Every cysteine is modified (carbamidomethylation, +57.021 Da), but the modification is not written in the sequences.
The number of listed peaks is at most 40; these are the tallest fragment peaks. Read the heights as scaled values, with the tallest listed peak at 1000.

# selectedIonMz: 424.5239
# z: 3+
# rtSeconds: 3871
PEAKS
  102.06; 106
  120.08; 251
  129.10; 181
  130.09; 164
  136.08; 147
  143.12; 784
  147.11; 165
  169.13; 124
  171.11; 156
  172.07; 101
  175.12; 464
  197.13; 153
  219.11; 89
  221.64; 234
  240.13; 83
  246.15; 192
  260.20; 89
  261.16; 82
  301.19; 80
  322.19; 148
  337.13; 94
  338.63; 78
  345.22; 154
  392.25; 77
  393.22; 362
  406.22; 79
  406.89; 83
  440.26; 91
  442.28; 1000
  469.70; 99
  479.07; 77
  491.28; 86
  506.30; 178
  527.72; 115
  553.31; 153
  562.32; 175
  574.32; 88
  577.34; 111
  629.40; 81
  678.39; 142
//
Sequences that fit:
* TIEEM[Oxidation]SQFDR, 0.60
* none of these, 0.40
Fragment matches:
y1	175.12
imm. F	120.08
b2-H2O	197.13
imm. E	102.06
y3++	219.11

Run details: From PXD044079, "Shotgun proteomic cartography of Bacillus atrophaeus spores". Species: Bacillus atrophaeus ATCC 9372. The sample: strain: ATCC 9372; material: spores; extract: SDS-PAGE single band, trypsin digest. The proteins underwent trypsin digestion. Spectra were acquired on Q Exactive HF.